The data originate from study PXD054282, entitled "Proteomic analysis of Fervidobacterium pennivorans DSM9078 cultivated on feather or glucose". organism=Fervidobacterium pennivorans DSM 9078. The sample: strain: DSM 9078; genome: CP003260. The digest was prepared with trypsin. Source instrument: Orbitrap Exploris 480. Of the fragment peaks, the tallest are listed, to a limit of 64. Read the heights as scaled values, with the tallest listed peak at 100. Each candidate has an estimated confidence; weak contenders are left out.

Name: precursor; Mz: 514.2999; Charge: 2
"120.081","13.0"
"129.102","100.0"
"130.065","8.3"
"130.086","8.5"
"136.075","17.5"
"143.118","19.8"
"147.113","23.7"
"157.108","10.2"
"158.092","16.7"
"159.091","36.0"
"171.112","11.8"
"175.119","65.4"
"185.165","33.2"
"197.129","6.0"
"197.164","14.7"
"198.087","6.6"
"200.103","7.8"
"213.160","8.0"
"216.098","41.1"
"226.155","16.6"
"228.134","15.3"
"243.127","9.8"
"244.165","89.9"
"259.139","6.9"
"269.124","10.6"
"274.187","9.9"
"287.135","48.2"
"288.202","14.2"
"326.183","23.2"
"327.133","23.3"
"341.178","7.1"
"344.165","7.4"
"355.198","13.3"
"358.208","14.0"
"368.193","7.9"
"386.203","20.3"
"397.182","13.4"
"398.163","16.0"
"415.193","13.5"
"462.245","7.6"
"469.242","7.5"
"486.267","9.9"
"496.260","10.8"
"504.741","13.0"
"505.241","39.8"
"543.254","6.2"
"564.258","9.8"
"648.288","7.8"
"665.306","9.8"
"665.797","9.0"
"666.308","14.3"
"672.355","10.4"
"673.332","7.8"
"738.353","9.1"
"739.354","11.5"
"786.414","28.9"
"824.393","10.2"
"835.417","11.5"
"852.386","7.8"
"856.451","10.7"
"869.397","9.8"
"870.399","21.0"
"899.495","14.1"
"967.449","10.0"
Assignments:
* 147.113 = y1 +K
* 244.165 = y2 +P
* 673.332 = y5 +NWE
* 786.414 = y6 +L
* 899.495 = y7 +I
* 129.102 = y1-H2O
* 130.086 = y1-NH3
* 355.198 = y3-H2O
* 226.155 = b4-H2O^2+
* 543.254 = internal-LNWE
* 159.091 = immonium W
Hits:
1. KILNWEPK (0.99)
Calculated monoisotopic mass: 1026.5862 Da | Error: -0.9 ppm | Intensity explained: 30% | Backbone bonds with an ion: 5 of 7 | Protein match: UDP-glucose 4-epimerase (Ferpe_1485, H9UDG1) | Observed mass: 1026.585 Da | Order not shown by the fragments: N4-E6
Probable co-eluting peptide: RMFETWR (2+), giving y1 175.119, y3 462.245, b4 564.258, b5 665.306, y5 738.353, y6 869.397